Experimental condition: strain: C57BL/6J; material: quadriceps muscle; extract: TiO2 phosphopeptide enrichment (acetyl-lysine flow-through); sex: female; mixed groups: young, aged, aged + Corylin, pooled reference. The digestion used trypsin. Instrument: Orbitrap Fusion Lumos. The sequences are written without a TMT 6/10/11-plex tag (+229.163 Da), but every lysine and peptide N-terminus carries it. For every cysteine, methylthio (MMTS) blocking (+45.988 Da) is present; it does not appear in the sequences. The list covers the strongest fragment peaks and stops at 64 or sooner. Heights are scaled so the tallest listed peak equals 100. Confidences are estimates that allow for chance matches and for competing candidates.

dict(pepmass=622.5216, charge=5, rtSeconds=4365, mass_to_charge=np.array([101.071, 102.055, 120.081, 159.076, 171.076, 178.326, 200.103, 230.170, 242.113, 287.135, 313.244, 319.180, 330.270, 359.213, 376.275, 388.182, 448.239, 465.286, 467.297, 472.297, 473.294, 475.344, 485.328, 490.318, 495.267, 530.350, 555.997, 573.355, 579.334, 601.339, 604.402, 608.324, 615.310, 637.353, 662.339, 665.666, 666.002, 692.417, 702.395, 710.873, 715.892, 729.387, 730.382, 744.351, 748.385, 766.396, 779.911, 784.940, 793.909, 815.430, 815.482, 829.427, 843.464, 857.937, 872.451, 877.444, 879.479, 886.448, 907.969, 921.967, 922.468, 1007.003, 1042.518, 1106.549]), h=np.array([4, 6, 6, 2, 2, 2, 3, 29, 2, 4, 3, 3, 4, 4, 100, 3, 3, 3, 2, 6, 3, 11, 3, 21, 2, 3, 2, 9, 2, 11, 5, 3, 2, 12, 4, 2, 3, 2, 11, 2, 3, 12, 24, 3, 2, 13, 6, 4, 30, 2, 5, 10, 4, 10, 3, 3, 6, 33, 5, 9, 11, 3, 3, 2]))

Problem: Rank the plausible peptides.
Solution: ELEEISERLEEAGGATSAQIEM[+15.9949]NK, confident

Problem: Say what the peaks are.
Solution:
376.275,y1
886.448,b14²⁺
793.909,b11²⁺
230.170,intact tag
730.382,b4
490.318,y2
766.396,y4
729.387,b10²⁺
637.353,y3
702.395,y4-CH4SO
922.468,b15²⁺ iso1
601.339,b3
857.937,b13²⁺
829.427,b12²⁺
573.355,y3-CH4SO
921.967,b15²⁺
472.297,b2
102.055,immonium E
879.479,y5
815.482,y5-CH4SO
359.213,b1
287.135,internal SAQ
101.071,immonium Q
843.464,b5
1042.518,b18-H2O²⁺
200.103,internal AQ
388.182,internal TSAQ
473.294,y2-NH3
1007.003,b17-H2O²⁺
877.444,b14-H2O²⁺
319.180,y3²⁺
608.324,b8²⁺
159.076,internal SA
748.385,y4-H2O
495.267,y6-H2O²⁺
1106.549,b19-H2O²⁺

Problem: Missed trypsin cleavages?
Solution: Missed sites: 1, after R8.